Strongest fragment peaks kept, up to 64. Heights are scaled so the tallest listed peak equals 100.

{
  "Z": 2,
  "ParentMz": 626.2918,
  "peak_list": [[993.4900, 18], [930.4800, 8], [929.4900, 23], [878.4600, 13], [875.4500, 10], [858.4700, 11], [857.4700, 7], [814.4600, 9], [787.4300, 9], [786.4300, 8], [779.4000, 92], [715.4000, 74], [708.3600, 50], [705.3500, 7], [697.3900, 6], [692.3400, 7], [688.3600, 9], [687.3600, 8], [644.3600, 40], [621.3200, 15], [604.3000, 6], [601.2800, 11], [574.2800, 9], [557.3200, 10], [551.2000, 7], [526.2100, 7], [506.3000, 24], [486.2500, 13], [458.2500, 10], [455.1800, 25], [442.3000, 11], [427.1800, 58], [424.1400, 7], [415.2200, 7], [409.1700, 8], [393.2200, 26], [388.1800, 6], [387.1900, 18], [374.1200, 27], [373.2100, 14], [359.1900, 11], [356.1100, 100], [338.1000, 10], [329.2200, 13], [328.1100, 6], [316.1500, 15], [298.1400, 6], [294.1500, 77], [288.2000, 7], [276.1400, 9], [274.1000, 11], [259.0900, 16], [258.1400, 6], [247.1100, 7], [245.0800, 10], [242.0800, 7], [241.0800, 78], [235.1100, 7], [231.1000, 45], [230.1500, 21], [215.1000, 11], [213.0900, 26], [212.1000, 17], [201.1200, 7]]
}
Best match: EEDVASDLVM[Oxidation]K
How sure: very strong, 99%
PTMs: oxidation on M10
Chemical formula: C51H86N12O22S
Theoretical neutral mass: 1250.5700 Da
Precursor mass error: -0.8 ppm
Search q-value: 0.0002
Measured neutral mass: 1250.569 Da
Cleavage: one end was not made by the enzyme
Order taken from the database: M10-K11
Annotation:
230.1500: y2-CH4SO+
231.1000: a2+
241.0800: b2-H2O+
247.1100: internal VM[Oxidation]
259.0900: b2+
276.1400: y2-H2O+
294.1500: y2+
298.1400: internal SDL-H2O
316.1500: internal SDL
329.2200: y3-CH4SO+
356.1100: b3-H2O+
374.1200: b3+
387.1900: internal ASDL
393.2200: y3+
415.2200: internal SDLV
442.3000: y4-CH4SO+
455.1800: b4-H2O+
506.3000: y4+
526.2100: b5-H2O+
604.3000: y5-NH3+
621.3200: y5+
644.3600: y6-CH4SO+
708.3600: y6+
715.4000: y7-CH4SO+
779.4000: y7+
878.4600: y8+
929.4900: y9-CH4SO+
993.4900: y9+

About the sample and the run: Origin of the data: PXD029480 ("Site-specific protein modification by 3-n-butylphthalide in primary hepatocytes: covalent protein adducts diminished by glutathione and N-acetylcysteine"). This sample is of Rattus norvegicus origin. Cleaved with trypsin. Source instrument: Q Exactive HF-X.